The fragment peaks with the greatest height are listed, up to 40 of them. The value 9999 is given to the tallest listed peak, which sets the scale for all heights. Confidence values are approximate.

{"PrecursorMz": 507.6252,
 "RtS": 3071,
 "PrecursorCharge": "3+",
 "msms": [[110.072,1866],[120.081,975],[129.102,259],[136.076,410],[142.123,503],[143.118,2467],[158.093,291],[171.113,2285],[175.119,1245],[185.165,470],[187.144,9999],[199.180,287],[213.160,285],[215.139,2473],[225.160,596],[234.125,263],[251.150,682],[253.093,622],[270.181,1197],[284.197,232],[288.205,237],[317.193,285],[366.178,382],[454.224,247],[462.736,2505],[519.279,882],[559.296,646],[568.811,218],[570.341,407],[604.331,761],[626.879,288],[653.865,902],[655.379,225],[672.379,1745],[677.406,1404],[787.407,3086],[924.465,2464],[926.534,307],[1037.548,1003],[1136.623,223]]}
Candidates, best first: {"TLVAVLHDLNQAAR": "99%"}
Mods: none
Elemental formula: C66H113N21O20
Calculated mass: 1519.8471 Da
Error: +4.4 ppm
Intensity explained: 86%
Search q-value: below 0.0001
Protein match: ABC transporter ATP-binding protein (OGH68_07720, A0ABY6I3F8)
Protein positions: 196-209
Protein's organism: Streptomyces peucetius
Neutral mass: 1519.854 Da
What each peak is: [(187.144, "a2"), (787.407, "y7"), (462.736, "y8++"), (215.139, "b2"), (143.118, "int. VA-CO"), (924.465, "y8"), (171.113, "int. VA"), (110.072, "H immonium"), (672.379, "y6"), (175.119, "y1"), (270.181, "int. VAV"), (1037.548, "y9"), (653.865, "y12++"), (519.279, "y9++"), (604.331, "y11++"), (251.150, "int. LH"), (559.296, "y5"), (253.093, "int. HD"), (185.165, "int. LV-CO"), (366.178, "int. LHD"), (158.093, "y1-NH3"), (317.193, "y3"), (213.160, "int. LV"), (454.224, "y8-NH3++"), (284.197, "int. LVA"), (1136.623, "y10"), (568.811, "y10++")]

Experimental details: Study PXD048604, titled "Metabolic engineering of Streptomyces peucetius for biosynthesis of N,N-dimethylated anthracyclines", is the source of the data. Sample source (organism): Streptomyces peucetius subsp. caesius. The digestion used trypsin. Run on Q Exactive HF, fragmented with HCD.